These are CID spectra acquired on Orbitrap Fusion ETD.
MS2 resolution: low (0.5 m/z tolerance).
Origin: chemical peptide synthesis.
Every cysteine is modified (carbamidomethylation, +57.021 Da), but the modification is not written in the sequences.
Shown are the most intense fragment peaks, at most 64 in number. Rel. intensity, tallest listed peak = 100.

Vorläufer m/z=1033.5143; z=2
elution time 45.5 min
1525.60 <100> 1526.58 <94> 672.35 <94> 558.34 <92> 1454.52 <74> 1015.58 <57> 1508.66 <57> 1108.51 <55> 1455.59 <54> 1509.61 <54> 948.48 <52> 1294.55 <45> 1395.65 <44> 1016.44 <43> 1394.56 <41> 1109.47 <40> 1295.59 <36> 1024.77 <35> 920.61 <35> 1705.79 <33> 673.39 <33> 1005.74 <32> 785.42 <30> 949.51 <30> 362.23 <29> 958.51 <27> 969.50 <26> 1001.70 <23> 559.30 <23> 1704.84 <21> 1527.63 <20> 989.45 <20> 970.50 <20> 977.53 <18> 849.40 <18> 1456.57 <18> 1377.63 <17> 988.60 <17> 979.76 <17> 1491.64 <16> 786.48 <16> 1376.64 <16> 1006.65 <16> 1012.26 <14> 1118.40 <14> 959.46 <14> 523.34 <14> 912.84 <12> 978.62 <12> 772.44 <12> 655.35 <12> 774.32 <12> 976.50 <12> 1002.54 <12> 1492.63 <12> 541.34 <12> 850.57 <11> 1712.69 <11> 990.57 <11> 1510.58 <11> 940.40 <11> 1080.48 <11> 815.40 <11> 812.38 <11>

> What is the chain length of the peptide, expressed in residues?
It contains 17 residues.

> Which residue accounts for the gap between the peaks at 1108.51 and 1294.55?
Measured gap 186.04 versus residue mass 186.08: a match to tryptophan (W).

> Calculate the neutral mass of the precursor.
Applying (m/z − 1.00728) × 2 yields 2065.014 Da.

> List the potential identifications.
LLQSVACWCYLNPVSQK
Assignment confidence: almost certain, 99%

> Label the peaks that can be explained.
1525.60 y12 | 1526.58 y12 13C | 672.35 y6 | 558.34 y5 | 1454.52 y11 | 1508.66 b12 | 1108.51 y9 | 1455.59 y11 13C | 1509.61 b12 13C | 948.48 y8 | 1294.55 y10 | 1395.65 b11 13C | 1394.56 b11 | 1109.47 y9 13C | 1295.59 y10 13C | 1024.77 parent-H2O++ | 920.61 y15++ | 673.39 y6 13C | 785.42 y7 | 949.51 y8 13C | 362.23 y3 | 958.51 b8 | 559.30 y5 13C | 1704.84 b14 | 1377.63 b11-NH3 | 1491.64 b12-NH3 | 786.48 y7 13C | 1376.64 b11-H2O | 1118.40 b9 | 959.46 b8 13C | 523.34 b5-H2O | 772.44 b7 | 655.35 y6-NH3 | 1492.63 b12-NH3 13C | 541.34 b5 | 940.40 b8-H2O

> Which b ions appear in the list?
b5, b7, b8, b9, b11, b12 and b14.